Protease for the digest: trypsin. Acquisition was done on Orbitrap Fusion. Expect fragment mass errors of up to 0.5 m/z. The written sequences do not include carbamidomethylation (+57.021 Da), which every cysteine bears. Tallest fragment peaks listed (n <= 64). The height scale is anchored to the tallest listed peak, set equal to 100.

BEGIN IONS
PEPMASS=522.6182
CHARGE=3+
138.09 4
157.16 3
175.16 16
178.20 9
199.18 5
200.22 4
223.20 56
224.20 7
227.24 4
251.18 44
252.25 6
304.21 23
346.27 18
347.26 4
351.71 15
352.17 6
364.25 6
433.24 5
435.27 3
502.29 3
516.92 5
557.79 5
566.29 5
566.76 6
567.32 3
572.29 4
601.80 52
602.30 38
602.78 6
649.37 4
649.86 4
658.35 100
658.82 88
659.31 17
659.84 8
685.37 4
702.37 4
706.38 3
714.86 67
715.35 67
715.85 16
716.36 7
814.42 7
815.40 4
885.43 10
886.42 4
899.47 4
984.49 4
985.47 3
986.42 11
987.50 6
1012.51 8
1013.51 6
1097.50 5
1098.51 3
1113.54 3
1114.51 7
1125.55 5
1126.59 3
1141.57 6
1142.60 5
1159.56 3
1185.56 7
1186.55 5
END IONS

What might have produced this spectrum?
{"HLIAQTAELREER": "99%"}

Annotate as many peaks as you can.
- y1-H2O, 157.16
- y1, 175.16
- a2, 223.20
- b2, 251.18
- y2, 304.21
- b3-H2O, 346.27
- y5²⁺, 351.71
- b3, 364.25
- y3, 433.24
- b4, 435.27
- y8²⁺, 502.29
- y9²⁺, 566.29
- y4-NH3, 572.29
- y10²⁺, 601.80
- y11²⁺, 658.35
- y5-NH3, 685.37
- y5, 702.37
- y12²⁺, 715.35
- y7-NH3, 885.43
- y7-NH3 isotope, 886.42
- y8-NH3, 986.42
- y8-NH3 isotope, 987.50